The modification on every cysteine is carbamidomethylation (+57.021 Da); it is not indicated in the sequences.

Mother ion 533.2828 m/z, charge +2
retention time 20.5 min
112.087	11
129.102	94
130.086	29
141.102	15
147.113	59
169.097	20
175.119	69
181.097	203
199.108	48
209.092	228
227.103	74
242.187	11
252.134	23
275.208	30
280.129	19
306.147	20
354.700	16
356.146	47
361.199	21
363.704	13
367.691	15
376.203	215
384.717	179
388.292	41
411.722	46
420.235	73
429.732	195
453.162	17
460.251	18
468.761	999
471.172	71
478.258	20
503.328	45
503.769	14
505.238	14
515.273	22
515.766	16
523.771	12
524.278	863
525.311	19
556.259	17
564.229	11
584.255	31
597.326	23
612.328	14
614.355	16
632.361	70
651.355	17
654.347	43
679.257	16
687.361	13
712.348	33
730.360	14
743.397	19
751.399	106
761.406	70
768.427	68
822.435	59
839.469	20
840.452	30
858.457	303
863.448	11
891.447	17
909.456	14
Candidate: EPAPGPRWR
Posterior probability: 99%
Mods: none; Precursor mass error: -0.5 ppm; Share of listed intensity explained: 66%; Cleavages seen: 6 of 8; Precursor neutral mass: 1064.551 Da; Order taken from the database: P4-G5, P6-R7
What each peak is: y(1) +R 175.119, y(2) +W 361.199, y(4) +PR 614.355, y(6) +PG 768.427, y(6) 2+ 384.717, y(7) +A 839.469, y(7) 2+ 420.235, y(8) 2+ +P 468.761, b(2) +EP 227.103, b(8) 891.447, y(4)-NH3 597.326, y(5)-NH3 654.347, y(6)-NH3 751.399, y(6)-NH3 2+ 376.203, y(7)-NH3 822.435, y(7)-NH3 2+ 411.722, y(8)-NH3 2+ 460.251, b(2)-H2O 209.092, b(3)-H2O 280.129, b(7)-H2O 687.361, a(2) 199.108, a(8) 863.448, precursor-H2O 2+ 524.278, internal PA-CO 141.102, internal PA 169.097, internal PGP 252.134, imm(R-NH3) 112.087

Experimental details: The sample: run type: standard. The peptide ions were fragmented by HCD. These are synthetic peptides, not a digest.